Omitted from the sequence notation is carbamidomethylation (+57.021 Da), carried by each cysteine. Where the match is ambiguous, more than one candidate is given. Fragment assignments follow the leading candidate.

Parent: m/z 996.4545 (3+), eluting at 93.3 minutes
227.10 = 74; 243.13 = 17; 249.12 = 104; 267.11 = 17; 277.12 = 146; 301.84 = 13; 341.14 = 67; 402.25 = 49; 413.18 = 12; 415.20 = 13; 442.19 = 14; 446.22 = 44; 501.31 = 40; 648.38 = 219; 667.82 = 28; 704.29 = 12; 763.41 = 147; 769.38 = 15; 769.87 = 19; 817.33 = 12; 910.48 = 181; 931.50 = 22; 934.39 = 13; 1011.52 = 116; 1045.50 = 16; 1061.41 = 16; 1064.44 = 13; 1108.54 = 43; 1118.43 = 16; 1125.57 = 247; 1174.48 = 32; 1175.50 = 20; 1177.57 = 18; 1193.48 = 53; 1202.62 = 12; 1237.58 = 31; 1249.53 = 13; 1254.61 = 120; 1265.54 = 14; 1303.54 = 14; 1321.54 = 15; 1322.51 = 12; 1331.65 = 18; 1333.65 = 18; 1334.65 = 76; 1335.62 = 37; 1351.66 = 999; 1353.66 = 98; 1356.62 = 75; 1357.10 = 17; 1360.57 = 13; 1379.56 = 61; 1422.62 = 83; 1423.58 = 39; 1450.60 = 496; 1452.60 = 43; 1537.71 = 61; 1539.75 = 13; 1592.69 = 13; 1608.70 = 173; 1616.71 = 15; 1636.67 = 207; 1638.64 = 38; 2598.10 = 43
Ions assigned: 402.25 y3 +NLR; 501.31 y4 +V; 648.38 y5 +F; 763.41 y6 +D; 910.48 y7 +F; 1011.52 y8 +T; 1125.57 y9 +N; 1254.61 y10 +E; 1351.66 y11 +P; 769.38 y12^2 +W; 2598.10 y20; 277.12 b2 +FE; 1064.44 b8; 1193.48 b9 +E; 1379.56 b10 +W; 1450.60 b11 +A; 1636.67 b12 +W; 1108.54 y9-NH3; 1237.58 y10-NH3; 1333.65 y11-H2O; 1334.65 y11-NH3; 667.82 y11-NH3^2; 1175.50 b9-H2O; 249.12 a2; 1422.62 a11; 227.10 internal PE; 243.13 internal EL; 341.14 internal PEN; 413.18 internal WPE; 442.19 internal PENT
Interpretation: FELEDCNREWAWPENTFDFVNLR [secure]
Molecular formula: C135H187N35O41S
Theoretical neutral mass: 2986.3344 Da
Mass error: +2.4 ppm
Share of listed intensity explained: 79%
Cleavages seen: 15 of 22
From protein: Methyltransferase (SMACR_03857, A0A8S9A429)
Organism: Sordaria macrospora

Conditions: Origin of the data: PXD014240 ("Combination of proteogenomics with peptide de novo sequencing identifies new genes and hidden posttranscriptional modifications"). Material from Sordaria macrospora was analysed. Recorded for this sample: strain: R19027 (wild type); genotype: wild type; genome: PRJNA391581; material: mycelium; time: 7 days; medium: BMM liquid medium; method: trypsin digestion, pH 8. Proteins were digested with trypsin.